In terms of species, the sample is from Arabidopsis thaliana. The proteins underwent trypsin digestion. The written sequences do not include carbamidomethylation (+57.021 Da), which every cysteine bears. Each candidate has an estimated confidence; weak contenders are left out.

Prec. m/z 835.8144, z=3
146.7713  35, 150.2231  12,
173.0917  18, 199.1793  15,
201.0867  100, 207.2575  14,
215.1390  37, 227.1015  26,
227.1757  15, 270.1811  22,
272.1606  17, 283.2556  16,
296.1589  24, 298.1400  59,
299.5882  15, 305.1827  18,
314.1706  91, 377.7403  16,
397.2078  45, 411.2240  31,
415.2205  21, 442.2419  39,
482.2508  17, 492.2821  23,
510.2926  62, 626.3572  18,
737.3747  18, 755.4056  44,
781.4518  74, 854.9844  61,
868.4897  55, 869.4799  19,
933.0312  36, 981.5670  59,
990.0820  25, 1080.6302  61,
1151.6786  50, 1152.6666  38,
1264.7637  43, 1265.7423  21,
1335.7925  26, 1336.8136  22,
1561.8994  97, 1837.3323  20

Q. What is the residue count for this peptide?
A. The peptide is 24 residues long.

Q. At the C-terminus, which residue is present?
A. K, lysine.

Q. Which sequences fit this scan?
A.
  EALLTLGVFPEALAVLIEALHSAK, 90%
  EALTLLGVFPEALAVLIEALHSAK, 5%

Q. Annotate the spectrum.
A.
| m/z | ion |
|---|---|
| 173.0917 | a2+ |
| 199.1793 | internal LL-CO |
| 201.0867 | b2+ |
| 215.1390 | internal LT |
| 227.1015 | internal PE |
| 227.1757 | internal LL |
| 270.1811 | internal LGV |
| 272.1606 | internal TLG |
| 296.1589 | b3-H2O+ |
| 298.1400 | internal PEA |
| 305.1827 | y3+ |
| 314.1706 | b3+ |
| 411.2240 | internal PEAL |
| 442.2419 | y4+ |
| 510.2926 | b5-H2O+ |
| 626.3572 | y6+ |
| 755.4056 | y7+ |
| 781.4518 | y15++ |
| 854.9844 | y16++ |
| 868.4897 | y8+ |
| 933.0312 | y18++ |
| 981.5670 | y9+ |
| 1080.6302 | y10+ |
| 1151.6786 | y11+ |
| 1264.7637 | y12+ |
| 1335.7925 | y13+ |
| 1561.8994 | y15+ |